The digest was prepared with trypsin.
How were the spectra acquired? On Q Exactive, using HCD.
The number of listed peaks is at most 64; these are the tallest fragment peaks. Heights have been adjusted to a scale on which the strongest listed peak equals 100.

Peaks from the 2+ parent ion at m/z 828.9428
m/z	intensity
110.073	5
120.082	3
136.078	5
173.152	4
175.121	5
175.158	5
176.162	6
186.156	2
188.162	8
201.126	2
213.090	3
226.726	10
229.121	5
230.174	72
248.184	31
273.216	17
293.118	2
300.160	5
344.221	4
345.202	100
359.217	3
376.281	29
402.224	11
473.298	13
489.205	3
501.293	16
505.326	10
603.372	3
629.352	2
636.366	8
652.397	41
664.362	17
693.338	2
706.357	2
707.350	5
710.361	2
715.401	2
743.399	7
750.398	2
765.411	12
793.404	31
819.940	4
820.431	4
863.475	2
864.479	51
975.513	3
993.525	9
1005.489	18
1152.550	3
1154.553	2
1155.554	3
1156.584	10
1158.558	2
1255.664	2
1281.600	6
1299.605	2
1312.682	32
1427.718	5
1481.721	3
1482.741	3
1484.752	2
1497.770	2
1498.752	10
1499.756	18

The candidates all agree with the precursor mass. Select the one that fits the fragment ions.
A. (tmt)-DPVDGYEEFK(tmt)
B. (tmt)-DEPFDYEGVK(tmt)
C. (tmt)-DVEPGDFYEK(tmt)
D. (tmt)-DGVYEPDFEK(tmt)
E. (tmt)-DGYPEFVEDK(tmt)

D; (tmt)-DGVYEPDFEK(tmt).

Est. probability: 99%
What each peak is: y1 (376.281); y2 (505.326); y3 (652.397); y5 (864.479); y6 (993.525); y7 (1156.584); y8 (1255.664); y9 (1312.682); b1 (345.202); b2 (402.224); b3 (501.293); b4 (664.362); b5 (793.404); b7 (1005.489); b8 (1152.550); b9 (1281.600); y4-NH3 (750.398); y6-H2O (975.513); a3 (473.298); a4 (636.366); a5 (765.411); precursor-H2O(2+) (819.940); precursor-NH3(2+) (820.431); PD internal (213.090); YE internal (293.118); EPDF internal (489.205); immonium F (120.082); immonium Y (136.078); whole tag (230.174)